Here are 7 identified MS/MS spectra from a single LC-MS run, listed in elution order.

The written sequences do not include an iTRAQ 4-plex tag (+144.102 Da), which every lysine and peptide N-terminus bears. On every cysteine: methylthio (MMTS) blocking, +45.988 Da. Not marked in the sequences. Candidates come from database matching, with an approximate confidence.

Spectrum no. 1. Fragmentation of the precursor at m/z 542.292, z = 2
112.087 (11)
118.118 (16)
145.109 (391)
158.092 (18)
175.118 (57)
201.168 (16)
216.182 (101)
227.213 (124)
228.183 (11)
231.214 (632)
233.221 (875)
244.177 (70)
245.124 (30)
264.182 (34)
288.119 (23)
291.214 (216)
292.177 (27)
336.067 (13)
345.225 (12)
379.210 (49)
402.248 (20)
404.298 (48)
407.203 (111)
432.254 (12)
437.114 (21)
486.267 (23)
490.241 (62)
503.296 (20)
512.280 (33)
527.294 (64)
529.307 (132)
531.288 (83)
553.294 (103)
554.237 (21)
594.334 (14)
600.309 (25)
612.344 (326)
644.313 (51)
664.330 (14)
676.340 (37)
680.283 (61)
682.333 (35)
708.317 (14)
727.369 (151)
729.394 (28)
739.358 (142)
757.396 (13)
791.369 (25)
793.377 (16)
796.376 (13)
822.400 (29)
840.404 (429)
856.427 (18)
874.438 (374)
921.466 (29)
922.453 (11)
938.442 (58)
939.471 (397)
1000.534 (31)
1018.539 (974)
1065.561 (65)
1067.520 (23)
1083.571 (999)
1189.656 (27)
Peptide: VTGECIK (confidence 0.99)
Elemental formula: C40[13C]6H82N10[15N]2O13S2; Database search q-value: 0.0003
Identified fragments: 145.109 -> whole tag | 216.182 -> a1 | 244.177 -> b1 | 291.214 -> y1 | 345.225 -> b2 | 402.248 -> b3 | 404.298 -> y2 | 503.296 -> a4 | 531.288 -> b4 | 553.294 -> y3 | 664.330 -> y4-H2O | 680.283 -> b5 | 682.333 -> y4 | 739.358 -> y5 | 822.400 -> y6-H2O | 840.404 -> y6 | 1083.571 -> precursor
Likely co-fragmented peptide: FDM[+15.9949]PGLSR, 2+, precursor 541.77. Ions: 175.118 -> y1 | 407.203 -> b2 | 432.254 -> y4 | 529.307 -> y5 | 554.237 -> b3 | 676.340 -> y6 | 708.317 -> b5 | 791.369 -> y7

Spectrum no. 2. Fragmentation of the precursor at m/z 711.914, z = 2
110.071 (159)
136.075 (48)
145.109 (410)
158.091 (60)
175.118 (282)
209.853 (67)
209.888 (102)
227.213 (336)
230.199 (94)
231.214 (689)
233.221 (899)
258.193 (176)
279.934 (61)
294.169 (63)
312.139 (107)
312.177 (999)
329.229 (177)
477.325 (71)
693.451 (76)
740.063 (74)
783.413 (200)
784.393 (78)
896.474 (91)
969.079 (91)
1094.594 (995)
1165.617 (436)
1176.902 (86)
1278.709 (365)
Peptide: LAPTIGISVDHR (confidence 0.90)
Elemental formula: C60[13C]3H107N18[15N]O18; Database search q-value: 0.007
Identified fragments: 110.071 -> H immonium | 145.109 -> whole tag | 158.091 -> y1-NH3 | 175.118 -> y1 | 230.199 -> a1 | 258.193 -> b1 | 312.177 -> y2 | 329.229 -> b2 | 783.413 -> y7 | 1094.594 -> y10 | 1165.617 -> y11

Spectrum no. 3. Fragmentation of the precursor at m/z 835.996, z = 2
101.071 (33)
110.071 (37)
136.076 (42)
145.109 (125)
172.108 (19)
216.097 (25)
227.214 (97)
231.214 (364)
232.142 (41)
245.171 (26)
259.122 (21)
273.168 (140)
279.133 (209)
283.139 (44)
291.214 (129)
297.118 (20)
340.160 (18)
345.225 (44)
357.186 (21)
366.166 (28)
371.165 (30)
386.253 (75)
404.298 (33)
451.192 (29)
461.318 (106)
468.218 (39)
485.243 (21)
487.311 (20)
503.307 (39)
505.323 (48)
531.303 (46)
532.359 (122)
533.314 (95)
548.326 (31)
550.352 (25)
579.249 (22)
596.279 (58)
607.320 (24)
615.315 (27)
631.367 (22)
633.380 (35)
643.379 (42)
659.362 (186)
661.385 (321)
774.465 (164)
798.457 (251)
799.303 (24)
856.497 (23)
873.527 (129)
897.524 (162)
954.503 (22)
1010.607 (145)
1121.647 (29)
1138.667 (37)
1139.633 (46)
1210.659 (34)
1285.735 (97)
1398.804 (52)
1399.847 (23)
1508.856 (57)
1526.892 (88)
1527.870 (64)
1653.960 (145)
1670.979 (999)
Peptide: QLFQLVHEAGLK (confidence 0.99)
Elemental formula: C72[13C]6H127N19[15N]2O19; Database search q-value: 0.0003
Identified fragments: 101.071 -> Q immonium | 110.071 -> H immonium | 145.109 -> whole tag | 245.171 -> a1 | 273.168 -> b1 | 291.214 -> y1 | 386.253 -> b2 | 404.298 -> y2 | 461.318 -> y3 | 505.323 -> a3 | 532.359 -> y4 | 533.314 -> b3 | 633.380 -> a4 | 643.379 -> y10++ | 661.385 -> b4 | 774.465 -> b5 | 798.457 -> y6 | 856.497 -> b6-NH3 | 873.527 -> b6 | 897.524 -> y7 | 1121.647 -> y9-NH3 | 1138.667 -> y9 | 1139.633 -> b8 | 1210.659 -> b9 | 1285.735 -> y10 | 1398.804 -> y11 | 1670.979 -> precursor

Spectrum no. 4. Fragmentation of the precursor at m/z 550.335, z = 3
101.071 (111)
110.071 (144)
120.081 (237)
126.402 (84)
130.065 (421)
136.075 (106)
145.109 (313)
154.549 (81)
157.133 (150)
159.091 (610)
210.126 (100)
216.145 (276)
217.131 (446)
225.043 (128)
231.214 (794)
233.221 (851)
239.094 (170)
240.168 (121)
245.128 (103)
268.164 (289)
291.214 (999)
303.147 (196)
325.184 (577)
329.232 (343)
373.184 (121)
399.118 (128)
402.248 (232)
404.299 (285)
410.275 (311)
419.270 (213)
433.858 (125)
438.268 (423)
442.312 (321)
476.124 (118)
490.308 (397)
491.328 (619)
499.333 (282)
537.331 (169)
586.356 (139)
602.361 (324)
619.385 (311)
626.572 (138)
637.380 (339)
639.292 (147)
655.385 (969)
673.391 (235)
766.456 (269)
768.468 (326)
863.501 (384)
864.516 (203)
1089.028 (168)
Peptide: AILGSSIPFQSLK (confidence 0.99)
Elemental formula: C71[13C]6H129N17[15N]2O20; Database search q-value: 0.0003
Identified fragments: 101.071 -> Q immonium | 120.081 -> F immonium | 145.109 -> whole tag | 216.145 -> b1 | 217.131 -> int. PF-CO | 245.128 -> int. PF | 291.214 -> y1 | 329.232 -> b2 | 373.184 -> int. PFQ | 404.299 -> y2 | 442.312 -> b3 | 491.328 -> y3 | 499.333 -> b4 | 586.356 -> b5 | 602.361 -> y4-NH3 | 619.385 -> y4 | 655.385 -> b6-H2O | 673.391 -> b6 | 766.456 -> y5 | 768.468 -> b7-H2O | 863.501 -> y6

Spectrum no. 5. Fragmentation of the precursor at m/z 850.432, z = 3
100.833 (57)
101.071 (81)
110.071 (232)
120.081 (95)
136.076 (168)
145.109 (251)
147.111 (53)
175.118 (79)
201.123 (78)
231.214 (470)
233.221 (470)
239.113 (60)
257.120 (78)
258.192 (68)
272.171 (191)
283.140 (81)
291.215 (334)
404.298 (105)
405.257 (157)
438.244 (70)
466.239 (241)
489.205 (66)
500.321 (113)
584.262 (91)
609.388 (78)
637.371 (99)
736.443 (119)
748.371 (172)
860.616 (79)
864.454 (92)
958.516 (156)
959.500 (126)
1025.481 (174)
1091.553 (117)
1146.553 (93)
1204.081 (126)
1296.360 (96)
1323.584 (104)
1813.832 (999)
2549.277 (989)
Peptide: ILEHVPFGFDRDDVAMVSMAR (confidence 0.90)
Elemental formula: C110[13C]3H177N30[15N]O32S2; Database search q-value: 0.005
Identified fragments: 110.071 -> H immonium | 120.081 -> F immonium | 145.109 -> whole tag | 175.118 -> y1 | 258.192 -> b1 | 500.321 -> b3 | 637.371 -> b4 | 736.443 -> b5 | 1025.481 -> y18++ | 1146.553 -> y20++ | 1813.832 -> y16 | 2549.277 -> precursor

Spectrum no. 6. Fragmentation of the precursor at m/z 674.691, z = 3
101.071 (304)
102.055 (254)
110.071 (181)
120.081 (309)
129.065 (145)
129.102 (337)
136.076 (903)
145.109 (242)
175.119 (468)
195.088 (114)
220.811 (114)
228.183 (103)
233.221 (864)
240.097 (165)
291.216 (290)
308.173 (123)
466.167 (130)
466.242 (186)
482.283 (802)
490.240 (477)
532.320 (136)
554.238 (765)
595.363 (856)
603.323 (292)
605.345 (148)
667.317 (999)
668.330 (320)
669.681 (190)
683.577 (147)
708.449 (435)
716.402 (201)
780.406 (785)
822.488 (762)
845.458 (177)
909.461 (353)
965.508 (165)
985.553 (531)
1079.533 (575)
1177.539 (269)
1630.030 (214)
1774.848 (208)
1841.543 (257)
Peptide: M[+15.9949]FDLIEQYNLIGHIR (confidence 0.99)
Elemental formula: C89[13C]3H144N23[15N]O25S; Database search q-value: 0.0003
Identified fragments: 101.071 -> Q immonium | 102.055 -> E immonium | 110.071 -> H immonium | 120.081 -> F immonium | 136.076 -> Y immonium | 145.109 -> whole tag | 175.119 -> y1 | 195.088 -> int. GH | 482.283 -> y4 | 490.240 -> b3-CH4SO | 554.238 -> b3 | 595.363 -> y5 | 603.323 -> b4-CH4SO | 667.317 -> b4 | 708.449 -> y6 | 780.406 -> b5 | 822.488 -> y7 | 909.461 -> b6 | 985.553 -> y8

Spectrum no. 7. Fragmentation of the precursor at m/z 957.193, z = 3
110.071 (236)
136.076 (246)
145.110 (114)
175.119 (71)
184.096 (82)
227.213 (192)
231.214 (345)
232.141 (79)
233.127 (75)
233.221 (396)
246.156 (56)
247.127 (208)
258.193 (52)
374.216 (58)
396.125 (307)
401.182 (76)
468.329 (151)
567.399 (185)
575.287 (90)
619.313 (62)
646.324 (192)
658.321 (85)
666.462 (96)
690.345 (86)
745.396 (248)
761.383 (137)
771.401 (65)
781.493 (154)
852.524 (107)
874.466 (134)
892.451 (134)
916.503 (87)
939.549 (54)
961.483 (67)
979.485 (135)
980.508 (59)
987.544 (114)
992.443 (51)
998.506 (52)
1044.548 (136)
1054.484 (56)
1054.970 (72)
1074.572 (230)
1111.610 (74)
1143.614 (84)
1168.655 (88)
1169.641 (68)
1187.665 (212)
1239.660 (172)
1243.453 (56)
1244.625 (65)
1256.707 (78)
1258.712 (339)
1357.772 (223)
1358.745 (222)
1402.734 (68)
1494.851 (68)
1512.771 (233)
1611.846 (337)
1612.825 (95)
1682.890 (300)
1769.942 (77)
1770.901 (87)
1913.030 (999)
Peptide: SAASNAVFSPVSLHVALSLLAAGAGSATR (confidence 0.99)
Elemental formula: C123[13C]3H209N36[15N]O39; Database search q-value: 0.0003
Identified fragments: 110.071 -> H immonium | 145.110 -> whole tag | 175.119 -> y1 | 232.141 -> b1 | 374.216 -> b3 | 575.287 -> b5 | 619.313 -> y7 | 646.324 -> b6 | 690.345 -> y8 | 745.396 -> b7 | 761.383 -> y9 | 874.466 -> y10 | 892.451 -> b8 | 961.483 -> b9-H2O | 979.485 -> b9 | 987.544 -> y11 | 1074.572 -> y12 | 1169.641 -> y13-H2O | 1187.665 -> y13 | 1239.660 -> y26-H2O++ | 1244.625 -> b12-H2O | 1258.712 -> y14 | 1357.772 -> y15 | 1494.851 -> y16 | 1512.771 -> b14 | 1611.846 -> b15 | 1682.890 -> b16

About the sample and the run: Species listed for the study: Triticum aestivum and Triticum turgidum subsp. durum. Cleaved with trypsin. Mass spectrometer used: Q Exactive HF.